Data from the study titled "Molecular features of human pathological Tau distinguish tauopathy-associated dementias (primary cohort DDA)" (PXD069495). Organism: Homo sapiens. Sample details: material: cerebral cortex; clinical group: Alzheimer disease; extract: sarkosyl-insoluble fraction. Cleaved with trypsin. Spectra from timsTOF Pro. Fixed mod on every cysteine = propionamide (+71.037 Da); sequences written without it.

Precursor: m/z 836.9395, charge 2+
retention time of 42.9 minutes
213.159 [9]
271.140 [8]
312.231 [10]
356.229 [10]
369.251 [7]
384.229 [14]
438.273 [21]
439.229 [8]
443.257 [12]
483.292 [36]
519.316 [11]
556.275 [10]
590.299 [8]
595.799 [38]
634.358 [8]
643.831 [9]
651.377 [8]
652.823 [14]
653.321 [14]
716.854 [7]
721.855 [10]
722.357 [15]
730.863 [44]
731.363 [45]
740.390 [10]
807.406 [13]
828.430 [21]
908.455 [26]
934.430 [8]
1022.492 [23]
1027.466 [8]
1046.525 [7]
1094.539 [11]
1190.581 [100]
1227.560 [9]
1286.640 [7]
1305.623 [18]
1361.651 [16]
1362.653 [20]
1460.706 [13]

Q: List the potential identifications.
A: IVVGNPANTNCLTASK (confident)

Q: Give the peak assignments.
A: [(213.159, "b2"), (271.140, "internal-VGN"), (312.231, "b3"), (369.251, "b4"), (483.292, "b5"), (519.316, "y5"), (595.799, "y11(2+)"), (634.358, "b7-NH3"), (651.377, "b7"), (652.823, "y12(2+)"), (653.321, "y12(2+) 13C"), (721.855, "y14-H2O(2+)"), (722.357, "y14-NH3(2+)"), (730.863, "y14(2+)"), (731.363, "y14(2+) 13C"), (807.406, "y7"), (828.430, "precursor-NH3(2+)"), (908.455, "y8"), (1022.492, "y9"), (1190.581, "y11"), (1286.640, "y12-H2O"), (1361.651, "y13"), (1362.653, "y13 13C"), (1460.706, "y14")]